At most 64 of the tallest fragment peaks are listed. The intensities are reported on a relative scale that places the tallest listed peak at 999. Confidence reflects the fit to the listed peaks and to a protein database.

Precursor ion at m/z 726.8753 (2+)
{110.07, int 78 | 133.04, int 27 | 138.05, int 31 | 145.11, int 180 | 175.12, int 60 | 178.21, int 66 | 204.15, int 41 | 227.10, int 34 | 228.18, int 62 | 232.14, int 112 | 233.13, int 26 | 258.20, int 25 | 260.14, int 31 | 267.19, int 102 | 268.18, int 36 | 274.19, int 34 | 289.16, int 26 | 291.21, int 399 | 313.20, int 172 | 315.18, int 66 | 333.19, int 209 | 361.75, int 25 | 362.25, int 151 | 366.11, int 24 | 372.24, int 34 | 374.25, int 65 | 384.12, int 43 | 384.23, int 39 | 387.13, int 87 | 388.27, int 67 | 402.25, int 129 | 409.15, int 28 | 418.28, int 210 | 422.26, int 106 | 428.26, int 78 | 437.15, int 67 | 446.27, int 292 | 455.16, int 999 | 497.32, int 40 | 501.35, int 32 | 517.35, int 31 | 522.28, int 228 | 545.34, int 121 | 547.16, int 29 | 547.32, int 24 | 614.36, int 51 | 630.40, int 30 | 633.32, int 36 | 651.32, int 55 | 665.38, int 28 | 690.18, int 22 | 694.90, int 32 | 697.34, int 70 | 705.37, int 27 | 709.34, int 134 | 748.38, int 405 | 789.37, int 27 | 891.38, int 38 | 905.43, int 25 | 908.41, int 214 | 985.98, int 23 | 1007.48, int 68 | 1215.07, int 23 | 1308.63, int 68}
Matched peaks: {"y1": 291.21, "y2": 362.25, "y3": 522.28, "y4": 651.32, "y5": 748.38, "y6": 908.41, "y7": 1007.48, "b1": 232.14, "b2": 333.19, "b3": 446.27, "b4": 545.34, "b5": 705.37, "y1-NH3": 274.19, "y4-H2O": 633.32, "y6-NH3": 891.38, "b2-H2O": 315.18, "b3-H2O": 428.26, "a1": 204.15, "a3": 418.28, "a4": 517.35, "int(PE)": 227.10, "int(C[+57.0215]PE)": 387.13, "int(C[+57.0215]PEC[+57.0215])": 547.16, "imm. C(cam)": 133.04, "whole tag": 145.11}
Plausible peptides: {"[+144.1021]-STLVC[+57.0215]PEC[+57.0215]AK[+144.1021]": 0.99}
Elemental formula: C55[13C]6H105N15[15N]2O19S2 | Theoretical neutral mass: 1451.7356 Da | Error: +0.3 ppm | Intensity explained: 52% | Cleavages seen: 9 of 9 | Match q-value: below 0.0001 | Precursor neutral mass: 1451.736 Da

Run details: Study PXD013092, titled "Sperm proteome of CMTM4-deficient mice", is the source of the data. Sample organism: Mus musculus. Sample details: material: sperm; itraq mix: Cmtm4 knockout and wild type. Cleaved with trypsin. The spectra were recorded on Q Exactive.